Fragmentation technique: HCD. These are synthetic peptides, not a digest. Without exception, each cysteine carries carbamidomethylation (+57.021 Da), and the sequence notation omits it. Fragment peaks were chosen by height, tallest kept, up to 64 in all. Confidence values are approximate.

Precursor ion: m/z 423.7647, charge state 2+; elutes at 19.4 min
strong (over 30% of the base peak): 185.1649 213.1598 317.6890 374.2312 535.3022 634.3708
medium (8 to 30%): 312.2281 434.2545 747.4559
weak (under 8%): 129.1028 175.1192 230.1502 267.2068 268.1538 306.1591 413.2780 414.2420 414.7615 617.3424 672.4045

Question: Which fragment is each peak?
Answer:
- 175.1192: y1
- 306.1591: y2
- 434.2545: y3
- 535.3022: y4
- 268.1538: y4++
- 634.3708: y5
- 317.6890: y5++
- 747.4559: y6
- 374.2312: y6++
- 213.1598: b2
- 312.2281: b3
- 413.2780: b4
- 617.3424: y5-NH3
- 185.1649: a2
- 414.7615: prec-H2O++
- 230.1502: internal-TK

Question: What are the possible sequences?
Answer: VLVTKMR
How sure: 0.99

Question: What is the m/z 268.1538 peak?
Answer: m/z 268.1538, ion y4++, the last 4 residues (TKMR), charge 2+.

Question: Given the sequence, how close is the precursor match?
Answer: The deviation from the calculated m/z of 423.7651 is -1.0 ppm.

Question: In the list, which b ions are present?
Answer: b2, b3 and b4.

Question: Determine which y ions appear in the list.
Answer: y1, y2, y3, y4, y5 and y6.